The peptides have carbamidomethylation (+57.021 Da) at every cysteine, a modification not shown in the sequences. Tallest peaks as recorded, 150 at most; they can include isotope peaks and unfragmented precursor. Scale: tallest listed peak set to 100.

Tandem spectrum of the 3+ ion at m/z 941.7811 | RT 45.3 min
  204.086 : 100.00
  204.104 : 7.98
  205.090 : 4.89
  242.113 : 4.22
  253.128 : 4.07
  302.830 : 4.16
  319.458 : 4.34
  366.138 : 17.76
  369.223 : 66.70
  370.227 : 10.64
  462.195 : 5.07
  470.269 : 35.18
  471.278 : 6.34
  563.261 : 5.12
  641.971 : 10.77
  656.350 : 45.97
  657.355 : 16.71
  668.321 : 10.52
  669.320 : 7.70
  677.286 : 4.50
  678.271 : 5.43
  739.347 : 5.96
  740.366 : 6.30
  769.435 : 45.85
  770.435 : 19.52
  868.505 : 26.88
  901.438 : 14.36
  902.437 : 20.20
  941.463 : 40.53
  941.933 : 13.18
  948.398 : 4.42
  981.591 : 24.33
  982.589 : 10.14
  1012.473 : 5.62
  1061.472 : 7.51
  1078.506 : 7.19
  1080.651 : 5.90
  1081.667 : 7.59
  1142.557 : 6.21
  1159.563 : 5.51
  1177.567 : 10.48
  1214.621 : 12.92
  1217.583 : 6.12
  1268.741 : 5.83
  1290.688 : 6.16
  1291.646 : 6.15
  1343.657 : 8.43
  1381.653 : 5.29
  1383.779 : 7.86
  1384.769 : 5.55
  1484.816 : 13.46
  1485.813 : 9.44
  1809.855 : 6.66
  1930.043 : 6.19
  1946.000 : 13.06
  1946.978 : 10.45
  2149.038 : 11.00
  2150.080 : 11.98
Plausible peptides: {"FANETDSTVLVIWTPPR carrying about 876 Da of N-glycan of unsettled composition, taking the precursor as the M+1 isotope peak": "very likely, 90%"}
Neutral mass: 2822.321 Da
Explained peaks: oxonium HexNAc 204.09 | oxonium HexNAc isotope 205.09 | oxonium HexHexNAc 366.14 | y(3) 369.22 | y(3) isotope 370.23 | b(4) 462.20 | y(4) 470.27 | y(5) 656.35 | y(5) isotope 657.36 | b(6) 678.27 | y(6) 769.44 | y(6) isotope 770.44 | y(7) 868.51 | b(9)-NH3 948.40 | y(8) 981.59 | y(8) isotope 982.59 | b(10)-NH3 1061.47 | b(10) 1078.51 | y(9) 1080.65 | b(11)-H2O 1159.56 | b(11) 1177.57 | y(11) 1268.74 | y(12) 1383.78 | y(13) 1484.82 | y(13) isotope 1485.81 | Y0 1946.00 | Y1 2149.04

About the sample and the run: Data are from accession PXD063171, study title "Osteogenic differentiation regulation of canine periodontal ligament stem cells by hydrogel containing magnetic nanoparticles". Species of origin: Canis lupus lupus. Recorded for this sample: material: periodontal ligament stem cells. Digest: trypsin. MS instrument: Q Exactive.